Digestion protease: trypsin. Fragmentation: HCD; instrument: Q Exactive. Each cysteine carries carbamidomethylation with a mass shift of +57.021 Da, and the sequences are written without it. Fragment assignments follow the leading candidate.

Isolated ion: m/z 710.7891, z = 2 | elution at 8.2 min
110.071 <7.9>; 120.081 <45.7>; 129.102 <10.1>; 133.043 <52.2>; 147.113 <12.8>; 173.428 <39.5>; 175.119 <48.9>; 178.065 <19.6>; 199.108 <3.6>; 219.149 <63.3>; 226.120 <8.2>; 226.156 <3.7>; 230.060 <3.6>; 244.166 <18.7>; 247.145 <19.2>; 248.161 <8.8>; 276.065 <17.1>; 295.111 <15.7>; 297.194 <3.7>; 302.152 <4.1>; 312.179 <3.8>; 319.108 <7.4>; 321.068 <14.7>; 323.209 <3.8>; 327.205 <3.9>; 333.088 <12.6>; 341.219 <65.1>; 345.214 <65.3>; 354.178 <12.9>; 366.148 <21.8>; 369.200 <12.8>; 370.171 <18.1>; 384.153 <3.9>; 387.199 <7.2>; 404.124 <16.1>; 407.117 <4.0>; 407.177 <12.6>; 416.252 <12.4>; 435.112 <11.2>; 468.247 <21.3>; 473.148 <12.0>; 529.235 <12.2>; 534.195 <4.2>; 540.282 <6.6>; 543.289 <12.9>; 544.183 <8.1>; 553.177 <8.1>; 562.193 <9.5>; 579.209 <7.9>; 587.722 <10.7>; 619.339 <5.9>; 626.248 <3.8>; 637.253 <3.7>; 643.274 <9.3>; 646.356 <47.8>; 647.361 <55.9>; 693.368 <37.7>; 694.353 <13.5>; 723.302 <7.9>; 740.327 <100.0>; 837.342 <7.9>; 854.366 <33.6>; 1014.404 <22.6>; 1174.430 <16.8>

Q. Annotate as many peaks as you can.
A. 110.071: imm(H) | 120.081: imm(F) | 133.043: imm(C(cam)) | 175.119: y1 | 219.149: a2 | 247.145: b2 | 312.179: y2 | 369.200: y3 | 407.177: b3 | 435.112: internal CCN | 529.235: y4 | 579.209: y9-NH3++ | 587.722: y9++ | 626.248: y5-NH3 | 637.253: y10++ | 643.274: y5 | 723.302: y6-NH3 | 740.327: y6 | 837.342: y7-NH3 | 854.366: y7 | 1014.404: y8 | 1174.430: y9

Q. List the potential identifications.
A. FVCCNPNCGHR, very strong

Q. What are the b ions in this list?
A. b2 and b3.

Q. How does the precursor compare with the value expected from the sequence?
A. m/z calculated: 710.7870. Resulting error: +3.0 ppm.

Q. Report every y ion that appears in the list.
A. y1, y2, y3, y4, y5, y6, y7, y8, y9 and y10.